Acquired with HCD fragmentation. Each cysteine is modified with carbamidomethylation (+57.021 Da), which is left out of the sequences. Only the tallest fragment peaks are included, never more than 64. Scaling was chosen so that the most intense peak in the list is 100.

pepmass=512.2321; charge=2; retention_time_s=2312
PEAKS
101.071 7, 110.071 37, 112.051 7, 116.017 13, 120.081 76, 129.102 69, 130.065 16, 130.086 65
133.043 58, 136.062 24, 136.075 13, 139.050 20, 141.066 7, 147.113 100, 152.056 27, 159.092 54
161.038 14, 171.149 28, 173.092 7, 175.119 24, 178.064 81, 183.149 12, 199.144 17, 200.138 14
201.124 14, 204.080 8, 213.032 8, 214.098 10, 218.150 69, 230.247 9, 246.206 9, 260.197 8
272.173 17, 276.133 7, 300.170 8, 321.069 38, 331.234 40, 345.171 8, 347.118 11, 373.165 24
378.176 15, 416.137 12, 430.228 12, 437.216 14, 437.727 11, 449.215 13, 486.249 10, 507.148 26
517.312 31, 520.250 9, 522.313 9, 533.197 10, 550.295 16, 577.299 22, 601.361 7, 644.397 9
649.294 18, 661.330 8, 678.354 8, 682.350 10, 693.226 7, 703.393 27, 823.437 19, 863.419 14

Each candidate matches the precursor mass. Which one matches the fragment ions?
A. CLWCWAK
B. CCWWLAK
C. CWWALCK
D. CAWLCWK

The answer is B, CCWWLAK. The matched b and y ions number 3 for A, 9 for B, 4 for C and 2 for D.

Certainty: 0.99
Fragment assignments: 129.10 = y(1)-H2O, 130.09 = y(1)-NH3, 133.04 = a(1), 147.11 = y(1), 159.09 = immonium W, 200.14 = y(2)-H2O, 201.12 = y(2)-NH3, 218.15 = y(2), 321.07 = b(2), 331.23 = y(3), 486.25 = internal WWL, 507.15 = b(3), 517.31 = y(4), 533.20 = internal CWW, 693.23 = b(4), 703.39 = y(5), 863.42 = y(6)